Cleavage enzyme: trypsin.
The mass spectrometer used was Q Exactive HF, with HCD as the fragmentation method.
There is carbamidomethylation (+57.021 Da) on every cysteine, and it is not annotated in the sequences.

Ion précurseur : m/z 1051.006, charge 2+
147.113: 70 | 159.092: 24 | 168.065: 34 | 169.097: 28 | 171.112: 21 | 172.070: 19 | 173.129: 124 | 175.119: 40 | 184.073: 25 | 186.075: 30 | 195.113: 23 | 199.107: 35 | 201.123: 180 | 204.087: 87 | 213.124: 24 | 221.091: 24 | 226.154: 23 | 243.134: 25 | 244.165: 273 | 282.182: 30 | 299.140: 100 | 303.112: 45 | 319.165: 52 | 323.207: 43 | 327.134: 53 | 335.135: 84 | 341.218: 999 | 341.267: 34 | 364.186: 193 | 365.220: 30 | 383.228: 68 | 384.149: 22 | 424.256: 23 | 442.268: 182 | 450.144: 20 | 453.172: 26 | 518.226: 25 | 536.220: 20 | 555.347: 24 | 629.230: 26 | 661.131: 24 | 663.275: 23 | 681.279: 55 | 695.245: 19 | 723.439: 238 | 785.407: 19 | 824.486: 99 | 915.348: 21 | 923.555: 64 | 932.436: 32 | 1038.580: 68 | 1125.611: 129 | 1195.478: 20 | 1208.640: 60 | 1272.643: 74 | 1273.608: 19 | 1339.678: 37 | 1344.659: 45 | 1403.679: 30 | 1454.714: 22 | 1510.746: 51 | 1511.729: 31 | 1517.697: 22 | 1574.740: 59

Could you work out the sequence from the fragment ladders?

The precursor, m/z 1051.006 with charge state 2+, has neutral mass 2099.997 Da.

y series, C-terminal end first, starting from the mass of water plus a proton (19.018):
y1 147.113: +128.095 = K
y2 244.165: +97.052 = P
y3 341.218: +97.053 = P
y4 442.268: +101.050 = T
y5 555.347: +113.079 = L/I
y7 723.439: +168.092 = a gap consistent with A + P
y8 824.486: +101.047 = T
y9 923.555: +99.069 = V
y10 1038.580: +115.025 = D
y11 1125.611: +87.031 = S
y12 1272.643: +147.032 = M(+15.99)
y13 1403.679: +131.036 = M
y15 1574.740: +171.061 = a gap consistent with G + N
Last y -> MH+ (whole peptide): 526.26 = a gap of unknown composition

With a proton (1.007) as the starting point, the b ladder from the N-terminus reads:
b2 201.123: +200.116 = a gap consistent with L/I + S, or T + V
b3 364.186: +163.063 = Y

Given the precursor mass, the b ion at 364.186 and the y ion at 1574.740 break bonds that are 163.09 apart: Y

What the steps support is [200.116]YY[171.061]MM(ox)SDVT[168.092]LTPPK; they leave the rest open. I and L are not distinguished.

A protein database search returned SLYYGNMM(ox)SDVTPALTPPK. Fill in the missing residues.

SL accounts for the 200.116 gap (calc. 200.116).
GN accounts for the 171.061 gap (calc. 171.064).
PA accounts for the 168.092 gap (calc. 168.090).
Its calculated mass is 2099.991 Da, and the precursor gives 2099.997.

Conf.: good
Explained peaks: y1 at 147.113, internal PA at 169.097, internal TP-CO at 171.112, internal GN at 172.070, a2 at 173.129, internal PP at 195.113, internal TP at 199.107, b2 at 201.123, internal YG at 221.091, y2-H2O at 226.154, y2 at 244.165, internal PAL at 282.182, internal YY-CO at 299.140, internal GNM at 303.112, y3-H2O at 323.207, internal YY at 327.134, internal YGN at 335.135, y3 at 341.218, b3 at 364.186, internal TPAL at 383.228, y4-H2O at 424.256, y4 at 442.268, internal GNMM(ox) at 450.144, y5 at 555.347, b6-NH3 at 681.279, y7 at 723.439, y8 at 824.486, y9 at 923.555, y10 at 1038.580, y11 at 1125.611, y12 at 1272.643, y13 at 1403.679, y15-CH4SO at 1510.746, y15 at 1574.740